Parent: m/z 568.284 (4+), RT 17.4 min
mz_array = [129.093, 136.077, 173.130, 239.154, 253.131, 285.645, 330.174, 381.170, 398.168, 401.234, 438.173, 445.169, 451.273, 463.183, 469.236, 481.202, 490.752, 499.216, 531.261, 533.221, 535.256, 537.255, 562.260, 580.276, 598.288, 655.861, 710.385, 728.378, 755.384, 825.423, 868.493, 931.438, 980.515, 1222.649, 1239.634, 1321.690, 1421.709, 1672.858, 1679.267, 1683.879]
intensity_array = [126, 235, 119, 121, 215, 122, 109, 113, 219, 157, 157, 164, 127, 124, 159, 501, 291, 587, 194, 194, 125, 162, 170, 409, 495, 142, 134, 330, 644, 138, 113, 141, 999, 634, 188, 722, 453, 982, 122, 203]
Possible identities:
#1 DPANTVYSTVEIPKKMENPH	very likely
Modifications: none; Theoretical neutral mass: 2269.1049 Da; Matched intensity: 65%; From protein: SLAM family member 7 (SLAMF7, Q9NQ25); Protein positions: 298-317; Organism: Homo sapiens; Neutral mass: 2269.107 Da
Peaks accounted for: 253.13 [y2], 980.52 [y8], 490.75 [y8++], 1222.65 [y10], 1321.69 [y11], 755.38 [y13++], 1672.86 [y14], 398.17 [b4], 499.22 [b5], 598.29 [b6], 481.20 [b5-H2O], 580.28 [b6-H2O], 931.44 [b9-H2O], 728.38 [int PKKMEN], 136.08 [imm. Y]

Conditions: The sample was taken from Homo sapiens. Sample conditions: run type: fraction series; strain: IHW09093; material: HLA-homozygous B lymphoblastoid cells; medium: RPMI with 15% fetal bovine serum and sodium pyruvate; extract: HLA-DQ-bound peptides (SPVL3 antibody affinity eluate); fraction: RP-HPLC fraction 20. Measurement was carried out with no protease digestion. The data come from TripleTOF 5600.